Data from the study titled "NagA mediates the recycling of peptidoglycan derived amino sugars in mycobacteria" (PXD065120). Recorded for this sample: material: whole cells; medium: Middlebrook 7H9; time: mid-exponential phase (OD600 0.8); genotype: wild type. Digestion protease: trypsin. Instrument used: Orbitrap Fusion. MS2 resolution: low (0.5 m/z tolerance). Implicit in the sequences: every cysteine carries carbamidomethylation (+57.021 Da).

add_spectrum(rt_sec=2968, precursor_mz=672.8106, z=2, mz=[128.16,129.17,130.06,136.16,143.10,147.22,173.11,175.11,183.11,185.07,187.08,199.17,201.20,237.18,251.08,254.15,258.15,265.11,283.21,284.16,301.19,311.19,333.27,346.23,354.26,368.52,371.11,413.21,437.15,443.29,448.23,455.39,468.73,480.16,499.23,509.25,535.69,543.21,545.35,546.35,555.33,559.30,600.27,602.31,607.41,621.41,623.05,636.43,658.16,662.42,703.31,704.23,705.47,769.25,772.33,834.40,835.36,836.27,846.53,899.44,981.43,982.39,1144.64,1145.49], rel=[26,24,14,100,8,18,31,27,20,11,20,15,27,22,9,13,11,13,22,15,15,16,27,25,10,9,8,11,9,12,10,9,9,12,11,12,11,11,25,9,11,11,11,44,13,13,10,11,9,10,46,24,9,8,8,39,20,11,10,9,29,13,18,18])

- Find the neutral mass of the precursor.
  1343.607 Da, i.e. (m/z − 1.00728) × 2.

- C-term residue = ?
  K, that is, lysine.

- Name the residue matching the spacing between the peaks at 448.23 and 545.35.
  Subtraction gives 97.12, which matches the residue mass of proline (P) (97.05).

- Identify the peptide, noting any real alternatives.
  VTYFMTGPDGEK
Posterior probability: 0.99

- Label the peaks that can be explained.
  y1 147.22
y3 333.27
y4 448.23
y5 545.35
y6 602.31
y7 703.31
y8 834.40
y9 981.43
y10 1144.64
b2 201.20
b2-H2O 183.11
b3-H2O 346.23
a2 173.11
imm. Y 136.16
y5+i 546.35
y7+i 704.23
y8+i 835.36
y9+i 982.39

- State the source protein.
  Activator of Hsp90 ATPase homologue 1/2-like C-terminal domain-containing protein (MSMEG_6760, A0R731), residues 62 to 73.

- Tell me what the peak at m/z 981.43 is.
  m/z 981.43 is assigned as y9, that is, the last 9 residues (FMTGPDGEK), charge 1+.

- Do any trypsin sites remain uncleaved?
  Zero missed sites.

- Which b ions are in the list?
  b2.